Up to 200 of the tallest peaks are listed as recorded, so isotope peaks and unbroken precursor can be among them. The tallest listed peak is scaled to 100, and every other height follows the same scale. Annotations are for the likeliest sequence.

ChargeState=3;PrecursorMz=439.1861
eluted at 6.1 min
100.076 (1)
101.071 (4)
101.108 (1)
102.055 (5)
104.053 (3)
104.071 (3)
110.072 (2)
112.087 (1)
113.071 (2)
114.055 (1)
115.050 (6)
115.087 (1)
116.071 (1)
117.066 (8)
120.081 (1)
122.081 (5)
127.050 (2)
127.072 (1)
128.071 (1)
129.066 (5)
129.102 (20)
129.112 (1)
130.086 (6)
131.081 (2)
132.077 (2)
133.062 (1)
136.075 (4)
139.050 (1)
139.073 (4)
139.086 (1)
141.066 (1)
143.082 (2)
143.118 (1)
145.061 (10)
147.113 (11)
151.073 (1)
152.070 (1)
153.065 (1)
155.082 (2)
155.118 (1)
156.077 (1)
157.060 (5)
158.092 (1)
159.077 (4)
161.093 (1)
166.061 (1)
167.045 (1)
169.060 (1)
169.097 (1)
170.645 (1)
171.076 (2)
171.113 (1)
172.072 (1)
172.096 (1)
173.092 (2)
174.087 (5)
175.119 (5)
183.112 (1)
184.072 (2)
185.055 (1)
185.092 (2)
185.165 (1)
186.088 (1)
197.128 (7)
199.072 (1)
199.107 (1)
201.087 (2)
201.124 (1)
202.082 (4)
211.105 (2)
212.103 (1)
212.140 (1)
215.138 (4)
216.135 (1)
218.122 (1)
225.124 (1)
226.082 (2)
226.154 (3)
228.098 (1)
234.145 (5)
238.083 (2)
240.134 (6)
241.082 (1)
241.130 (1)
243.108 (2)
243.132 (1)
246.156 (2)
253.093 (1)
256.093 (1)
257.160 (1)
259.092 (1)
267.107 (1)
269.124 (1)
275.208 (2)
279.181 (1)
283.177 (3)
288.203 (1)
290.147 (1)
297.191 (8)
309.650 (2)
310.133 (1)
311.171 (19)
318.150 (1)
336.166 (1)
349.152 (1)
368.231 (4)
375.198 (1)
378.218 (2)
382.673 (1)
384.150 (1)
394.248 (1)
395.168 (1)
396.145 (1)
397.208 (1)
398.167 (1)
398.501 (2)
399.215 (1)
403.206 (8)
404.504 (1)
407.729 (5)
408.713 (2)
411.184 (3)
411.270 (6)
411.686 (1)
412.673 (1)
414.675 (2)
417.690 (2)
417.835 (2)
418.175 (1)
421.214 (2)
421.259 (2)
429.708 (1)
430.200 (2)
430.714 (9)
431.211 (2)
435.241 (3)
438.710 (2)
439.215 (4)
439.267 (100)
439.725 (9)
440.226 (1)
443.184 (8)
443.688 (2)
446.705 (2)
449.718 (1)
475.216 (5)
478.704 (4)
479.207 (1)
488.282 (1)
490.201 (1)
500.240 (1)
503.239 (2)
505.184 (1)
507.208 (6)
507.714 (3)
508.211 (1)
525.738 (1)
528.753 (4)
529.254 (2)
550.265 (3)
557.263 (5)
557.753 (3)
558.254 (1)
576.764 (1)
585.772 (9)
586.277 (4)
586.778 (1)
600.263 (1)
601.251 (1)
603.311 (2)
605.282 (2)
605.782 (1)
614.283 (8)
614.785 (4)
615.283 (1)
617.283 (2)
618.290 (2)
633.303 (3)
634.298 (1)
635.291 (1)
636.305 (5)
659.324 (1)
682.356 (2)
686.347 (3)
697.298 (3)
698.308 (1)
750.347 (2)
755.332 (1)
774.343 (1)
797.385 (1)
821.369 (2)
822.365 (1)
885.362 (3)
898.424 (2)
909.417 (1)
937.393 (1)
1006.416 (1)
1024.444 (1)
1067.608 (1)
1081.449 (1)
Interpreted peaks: 147.113 is y1 | 275.208 is y2 | 435.241 is y3 | 218.122 is y3++ | 550.265 is y4 | 697.298 is y5 | 349.152 is y5++ | 414.675 is y6++ | 885.362 is y7 | 443.184 is y7++ | 478.704 is y8++ | 507.208 is y9++ | 601.251 is y11++ | 202.082 is b2 | 129.102 is y1-H2O | 130.086 is y1-NH3 | 633.303 is y5-CH4SO | 382.673 is y6-CH4SO++ | 821.369 is y7-CH4SO | 411.184 is y7-CH4SO++ | 446.705 is y8-CH4SO++ | 475.216 is y9-CH4SO++ | 184.072 is b2-H2O | 185.055 is b2-NH3 | 174.087 is a2 | 101.108 is immonium K | 104.053 is immonium M | 411.686 is y7-CH4SO++ M+1 | 443.688 is y7++ M+1 | 479.207 is y8++ M+1 | 507.714 is y9++ M+1 | 508.211 is y9++ M+2 | 822.365 is y7-CH4SO M+1
Peptide matches:
  NSTGAGMM(ox)DC(cam)KK [probable, 95%]
Modifications: oxidation on M8 and carbamidomethylation on C10
Error: -0.1 ppm
Backbone bonds with an ion: 11 of 11
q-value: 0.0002
Protein: Elongation factor Ts, mitochondrial (EFTS, A0A176WAV9)
Taxon: Marchantia polymorpha
Measured neutral mass: 1314.536 Da

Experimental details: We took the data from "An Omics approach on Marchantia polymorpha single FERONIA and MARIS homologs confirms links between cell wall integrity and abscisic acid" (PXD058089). Sample source (organism): Marchantia polymorpha. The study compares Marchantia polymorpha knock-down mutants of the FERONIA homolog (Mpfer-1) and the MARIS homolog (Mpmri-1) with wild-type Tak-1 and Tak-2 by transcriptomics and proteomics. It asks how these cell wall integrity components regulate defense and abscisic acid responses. Sample conditions: run type: fraction series; material: thallus with rhizoids; pooled conditions: Tak-1, Tak-2, Mpfer-1, Mpmri-1; extract: strong cation exchange fractionation; fraction: SCX fraction 6. Peptides were produced with trypsin as the protease. MS/MS on Q Exactive Plus, fragmentation by HCD.